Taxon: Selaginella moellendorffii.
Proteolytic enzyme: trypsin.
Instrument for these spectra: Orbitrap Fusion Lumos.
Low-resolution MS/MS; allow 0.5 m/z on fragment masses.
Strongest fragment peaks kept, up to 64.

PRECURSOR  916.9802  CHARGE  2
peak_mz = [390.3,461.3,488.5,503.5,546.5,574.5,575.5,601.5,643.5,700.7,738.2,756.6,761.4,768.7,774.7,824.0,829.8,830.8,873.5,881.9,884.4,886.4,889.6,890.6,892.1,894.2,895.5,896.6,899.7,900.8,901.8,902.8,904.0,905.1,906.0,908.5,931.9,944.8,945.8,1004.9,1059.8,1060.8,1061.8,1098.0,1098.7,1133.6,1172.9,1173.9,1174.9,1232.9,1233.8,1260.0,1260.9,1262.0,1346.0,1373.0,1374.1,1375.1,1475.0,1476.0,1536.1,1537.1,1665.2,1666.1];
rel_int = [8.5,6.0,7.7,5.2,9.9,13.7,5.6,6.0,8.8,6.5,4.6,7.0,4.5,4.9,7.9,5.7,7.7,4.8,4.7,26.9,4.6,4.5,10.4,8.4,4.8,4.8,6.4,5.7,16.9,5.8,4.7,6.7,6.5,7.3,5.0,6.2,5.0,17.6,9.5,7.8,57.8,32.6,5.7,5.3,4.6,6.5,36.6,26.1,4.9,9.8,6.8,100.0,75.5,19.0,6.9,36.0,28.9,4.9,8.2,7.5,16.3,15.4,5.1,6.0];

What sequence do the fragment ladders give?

The uncharged mass of the precursor at m/z 916.9802 (2+) is 1831.946 Da.

Starting from water plus a proton (19.018), the y series reads from the C-terminus:
y? 488.5: +469.5 = residues left unassigned
y? 601.5: +113.0 = L/I
y? 700.7: +99.2 = V
y? 829.8: +129.1 = E
y? 944.8: +115.0 = D
y? 1059.8: +115.0 = D
y? 1172.9: +113.1 = L/I
y? 1260.0: +87.1 = S
y? 1373.0: +113.0 = L/I
y? 1536.1: +163.1 = Y
y? 1665.2: +129.1 = E
Remainder from the last y ion to MH+: 167.8 = perhaps A + P (order unknown)

b series, read from the N-terminus, starting from a proton (1.007):
b? 461.3: +460.3 = residues left unassigned
b? 574.5: +113.2 = L/I
b? 774.7: +200.2 = perhaps A + E, or C + P, or L/I + S, or T + V (order unknown)
b? 889.6: +114.9 = D
b? 1133.6: +244.0 = perhaps D + E, or F + P, or L/I + M, or M(+15.99) + P (order unknown)
b? 1232.9: +99.3 = V
b? 1346.0: +113.1 = L/I
b? 1475.0: +129.0 = E
MH+ - H2O - last b ion: 339.9 = residues left unassigned

So far the sequence reads <167.8>EYLSLDDEVLE<339.9>, with masses in place of the unread parts. L is written for L/I.

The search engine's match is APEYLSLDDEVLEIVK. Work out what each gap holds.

- AP: calculated 168.090, observed 167.8
- IVK: calculated 340.247, observed 339.9
Peptide mass: 1831.946 Da (calculated).

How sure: very strong
Identified fragments:
488.5  y4
601.5  y5
700.7  y6
829.8  y7
944.8  y8
1059.8  y9
1172.9  y10
1260.0  y11
1373.0  y12
1536.1  y13
768.7  y13²⁺
1665.2  y14
881.9  y15²⁺
461.3  b4
574.5  b5
774.7  b7
889.6  b8
1133.6  b10
1232.9  b11
1346.0  b12
1475.0  b13
643.5  b6-H2O
756.6  b7-H2O
546.5  a5
575.5  b5 iso1
830.8  y7 iso1
945.8  y8 iso1
1060.8  y9 iso1
1173.9  y10 iso1
1233.8  b11 iso1
1260.9  y11 iso1
1374.1  y12 iso1
1476.0  b13 iso1
1537.1  y13 iso1
1666.1  y14 iso1